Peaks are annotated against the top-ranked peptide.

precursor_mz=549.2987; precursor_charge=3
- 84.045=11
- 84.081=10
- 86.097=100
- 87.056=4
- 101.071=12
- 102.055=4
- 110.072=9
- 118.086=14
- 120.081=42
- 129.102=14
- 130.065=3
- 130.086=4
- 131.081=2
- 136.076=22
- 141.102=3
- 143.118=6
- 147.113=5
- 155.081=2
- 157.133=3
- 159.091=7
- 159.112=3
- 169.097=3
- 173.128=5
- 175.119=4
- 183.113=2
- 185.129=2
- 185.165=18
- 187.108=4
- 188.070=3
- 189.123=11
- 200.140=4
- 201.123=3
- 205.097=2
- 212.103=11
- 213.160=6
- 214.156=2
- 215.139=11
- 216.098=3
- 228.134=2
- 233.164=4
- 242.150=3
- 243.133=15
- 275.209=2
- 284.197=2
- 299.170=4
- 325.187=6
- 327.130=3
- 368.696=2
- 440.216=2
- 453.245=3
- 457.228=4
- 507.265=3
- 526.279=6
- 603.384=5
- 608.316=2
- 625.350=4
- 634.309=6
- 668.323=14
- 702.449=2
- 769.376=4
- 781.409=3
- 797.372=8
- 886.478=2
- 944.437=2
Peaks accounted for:
  147.113 y1 +K
  275.209 y2 +K
  603.384 y5 +SQL
  702.449 y6 +V
  634.309 b4
  797.372 b5 +Y
  944.437 b6 +F
  129.102 y1-H2O
  130.086 y1-NH3
  769.376 a5
  159.112 int. VS-CO
  169.097 int. VS-H2O
  187.108 int. VS
  214.156 int. QL-CO
  216.098 int. SQ
  242.150 int. QL
  84.045 imm Q-NH3
  84.081 imm K-NH3
  86.097 imm L/I
  101.071 imm Q
  120.081 imm F
  136.076 imm Y
  159.091 imm W
Candidates:
* [+57.0215]-SRFWYFVSQLKK | low, 50%
Observed mass: 1644.874 Da

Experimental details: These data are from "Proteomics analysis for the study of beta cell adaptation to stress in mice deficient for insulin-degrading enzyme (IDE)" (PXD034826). Organism of origin: Mus musculus. Sample details: strain: NOD; material: pancreatic islets. Digested with trypsin. Analysis was carried out on timsTOF. The peak lists were processed by MaxQuant, which moves fragments of known charge to their 1+ m/z.